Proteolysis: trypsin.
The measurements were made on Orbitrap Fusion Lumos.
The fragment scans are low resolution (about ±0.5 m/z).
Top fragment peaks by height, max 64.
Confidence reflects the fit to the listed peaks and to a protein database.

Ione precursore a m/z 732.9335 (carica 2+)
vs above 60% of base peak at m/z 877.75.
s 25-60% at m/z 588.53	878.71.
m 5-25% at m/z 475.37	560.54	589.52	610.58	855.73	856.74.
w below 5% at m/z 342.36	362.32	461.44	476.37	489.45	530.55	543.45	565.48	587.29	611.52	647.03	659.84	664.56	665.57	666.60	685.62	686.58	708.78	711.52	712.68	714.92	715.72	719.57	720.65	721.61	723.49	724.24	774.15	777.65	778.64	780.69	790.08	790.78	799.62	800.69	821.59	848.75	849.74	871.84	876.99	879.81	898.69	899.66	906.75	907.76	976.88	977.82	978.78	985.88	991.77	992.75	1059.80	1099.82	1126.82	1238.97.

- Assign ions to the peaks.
  610.58 = y6; 780.69 = y8; 877.75 = y9; 976.88 = y10; 489.45 = b4; 588.53 = b5; 855.73 = b8; 560.54 = a5; 589.52 = b5 isotope; 611.52 = y6 isotope; 856.74 = b8 isotope; 878.71 = y9 isotope; 977.82 = y10 isotope

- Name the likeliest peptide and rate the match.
  IIDFVPGLPPIAGR, confident, 99%

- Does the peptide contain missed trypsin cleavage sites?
  The peptide contains none.